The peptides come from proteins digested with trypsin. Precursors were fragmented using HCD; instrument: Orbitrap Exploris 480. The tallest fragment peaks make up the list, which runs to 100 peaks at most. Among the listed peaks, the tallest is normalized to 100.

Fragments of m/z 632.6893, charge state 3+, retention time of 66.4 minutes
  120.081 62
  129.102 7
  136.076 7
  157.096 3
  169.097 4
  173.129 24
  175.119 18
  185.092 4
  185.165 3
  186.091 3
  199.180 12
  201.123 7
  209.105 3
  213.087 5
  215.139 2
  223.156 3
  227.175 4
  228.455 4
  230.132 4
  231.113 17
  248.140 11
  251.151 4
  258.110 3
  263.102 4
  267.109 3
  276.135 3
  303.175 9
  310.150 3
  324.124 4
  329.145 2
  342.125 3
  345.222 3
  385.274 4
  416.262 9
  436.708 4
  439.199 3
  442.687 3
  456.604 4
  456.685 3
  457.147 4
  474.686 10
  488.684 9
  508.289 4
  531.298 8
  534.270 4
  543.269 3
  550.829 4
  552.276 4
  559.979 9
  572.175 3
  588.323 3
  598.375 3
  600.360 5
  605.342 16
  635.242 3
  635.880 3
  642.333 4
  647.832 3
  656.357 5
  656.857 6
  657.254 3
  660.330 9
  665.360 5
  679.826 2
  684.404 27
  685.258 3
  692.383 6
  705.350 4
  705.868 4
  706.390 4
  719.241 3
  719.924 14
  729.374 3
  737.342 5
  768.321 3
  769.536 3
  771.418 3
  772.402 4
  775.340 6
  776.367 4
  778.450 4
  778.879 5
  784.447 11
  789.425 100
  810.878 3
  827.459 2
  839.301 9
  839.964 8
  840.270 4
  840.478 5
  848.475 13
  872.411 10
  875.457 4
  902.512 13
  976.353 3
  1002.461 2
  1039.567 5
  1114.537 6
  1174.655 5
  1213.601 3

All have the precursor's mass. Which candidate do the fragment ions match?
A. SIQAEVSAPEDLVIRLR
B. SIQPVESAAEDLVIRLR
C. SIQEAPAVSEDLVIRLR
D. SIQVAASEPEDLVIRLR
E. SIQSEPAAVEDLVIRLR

SIQEAPAVSEDLVIRLR (C). Totals of matched b and y ions: 7 for A, 6 for B, 11 for C, 6 for D and 6 for E.

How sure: 99%
Peak annotations: 175.119 [y1]; 769.536 [y6]; 385.274 [y6(2+)]; 550.829 [y9(2+)]; 600.360 [y10(2+)]; 635.880 [y11(2+)]; 684.404 [y12(2+)]; 719.924 [y13(2+)]; 784.447 [y14(2+)]; 848.475 [y15(2+)]; 201.123 [b2]; 839.964 [y15-NH3(2+)]; 173.129 [a2]
Another precursor seems to contribute: LLTAHELPLDAHVLEPDEDLQR, 4+, precursor 631.83. Ions: 227.175 [b2]; 303.175 [y2]; 416.262 [y3]; 660.330 [y5]; 665.360 [b6]; 778.450 [b7]; 872.411 [y7]; 1114.537 [y9]; 1174.655 [b11]; 1213.601 [y10]